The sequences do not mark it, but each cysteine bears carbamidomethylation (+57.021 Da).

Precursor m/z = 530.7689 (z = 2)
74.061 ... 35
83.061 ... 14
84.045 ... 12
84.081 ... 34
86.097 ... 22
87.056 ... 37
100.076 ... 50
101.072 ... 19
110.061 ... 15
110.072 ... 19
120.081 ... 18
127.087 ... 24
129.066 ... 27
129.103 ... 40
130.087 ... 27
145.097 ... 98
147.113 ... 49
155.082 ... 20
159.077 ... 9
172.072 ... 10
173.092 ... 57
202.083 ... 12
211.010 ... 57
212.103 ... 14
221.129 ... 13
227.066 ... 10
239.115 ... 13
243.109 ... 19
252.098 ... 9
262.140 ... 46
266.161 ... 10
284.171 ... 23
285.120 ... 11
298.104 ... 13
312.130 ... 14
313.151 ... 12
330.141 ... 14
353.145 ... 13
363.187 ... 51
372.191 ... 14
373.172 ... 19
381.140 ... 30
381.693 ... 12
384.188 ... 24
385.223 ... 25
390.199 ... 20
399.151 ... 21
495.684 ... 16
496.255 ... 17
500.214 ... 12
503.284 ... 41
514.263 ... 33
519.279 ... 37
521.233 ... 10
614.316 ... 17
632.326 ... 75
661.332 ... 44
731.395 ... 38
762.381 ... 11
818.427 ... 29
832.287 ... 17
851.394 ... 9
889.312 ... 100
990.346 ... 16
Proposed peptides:
- AGNSVELQDK (very high, 99%)
Modified residues: none
Precursor error: +3.4 ppm
Bond coverage: 8 of 9
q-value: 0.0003
Source protein: Putative polysaccharide biosynthesis protein (PBR_2420, D8DUM1)
Taxon: Segatella baroniae
Precursor neutral mass: 1059.523 Da
Fragment matches:
74.061 ... 35 [none]
83.061 ... 14 [none]
84.045 ... 12 [immonium E-H2O]
84.081 ... 34 [immonium K-NH3]
86.097 ... 22 [immonium L/I]
87.056 ... 37 [immonium N]
100.076 ... 50 [none]
101.072 ... 19 [a2]
110.061 ... 15 [none]
110.072 ... 19 [none]
120.081 ... 18 [none]
127.087 ... 24 [none]
129.066 ... 27 [b2]
129.103 ... 40 [y1-H2O]
130.087 ... 27 [y1-NH3]
145.097 ... 98 [none]
147.113 ... 49 [y1]
155.082 ... 20 [none]
159.077 ... 9 [none]
172.072 ... 10 [none]
173.092 ... 57 [none]
202.083 ... 12 [none]
211.010 ... 57 [none]
212.103 ... 14 [none]
221.129 ... 13 [none]
227.066 ... 10 [none]
239.115 ... 13 [none]
243.109 ... 19 [b3]
252.098 ... 9 [none]
262.140 ... 46 [y2]
266.161 ... 10 [none]
284.171 ... 23 [none]
285.120 ... 11 [none]
298.104 ... 13 [none]
312.130 ... 14 [b4-H2O]
313.151 ... 12 [none]
330.141 ... 14 [b4]
353.145 ... 13 [none]
363.187 ... 51 [none]
372.191 ... 14 [y3-H2O]
373.172 ... 19 [y3-NH3]
381.140 ... 30 [none]
381.693 ... 12 [none]
384.188 ... 24 [none]
385.223 ... 25 [none]
390.199 ... 20 [y3]
399.151 ... 21 [none]
495.684 ... 16 [none]
496.255 ... 17 [none]
500.214 ... 12 [none]
503.284 ... 41 [y4]
514.263 ... 33 [none]
519.279 ... 37 [none]
521.233 ... 10 [none]
614.316 ... 17 [y5-H2O]
632.326 ... 75 [y5]
661.332 ... 44 [none]
731.395 ... 38 [y6]
762.381 ... 11 [none]
818.427 ... 29 [y7]
832.287 ... 17 [none]
851.394 ... 9 [none]
889.312 ... 100 [none]
990.346 ... 16 [none]

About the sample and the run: The sample was prepared from Segatella baroniae B14. The sample: strain: B14; material: cells; medium: M2-B. Proteins were cut into peptides with trypsin. Spectra were recorded on Q Exactive HF using HCD fragmentation.